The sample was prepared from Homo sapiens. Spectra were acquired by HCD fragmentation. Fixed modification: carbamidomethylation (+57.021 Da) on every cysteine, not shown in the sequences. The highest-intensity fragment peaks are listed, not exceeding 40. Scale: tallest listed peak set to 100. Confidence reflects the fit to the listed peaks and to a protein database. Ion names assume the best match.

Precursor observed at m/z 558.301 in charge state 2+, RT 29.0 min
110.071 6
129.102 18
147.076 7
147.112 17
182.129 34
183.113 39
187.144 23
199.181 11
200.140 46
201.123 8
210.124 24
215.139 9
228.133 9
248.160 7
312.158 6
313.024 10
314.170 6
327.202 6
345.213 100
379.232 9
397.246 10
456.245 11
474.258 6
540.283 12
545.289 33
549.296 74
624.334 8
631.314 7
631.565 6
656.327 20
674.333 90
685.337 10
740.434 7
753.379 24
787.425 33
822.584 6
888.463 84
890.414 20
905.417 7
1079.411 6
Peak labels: y1 147.112, y2 248.160, y3 345.213, y4 474.258, y5 545.289, y6 674.333, y7 787.425, y8 888.463, b2 228.133, y1-H2O 129.102, y3-H2O 327.202, y4-H2O 456.245, y6-H2O 656.327, b2-H2O 210.124, b3-NH3 312.158, b6-H2O 624.334, b7-H2O 753.379, a2 200.140, precursor-H2O^2 549.296, VT-H2O internal 183.113, TI-CO internal 187.144, VT internal 201.123, TI internal 215.139, IEA internal 314.170
Possible peptides:
1. QVTIEAEPTK, 99%
Modified residues: none
Matched intensity: 81%
Cleavages seen: 8 of 9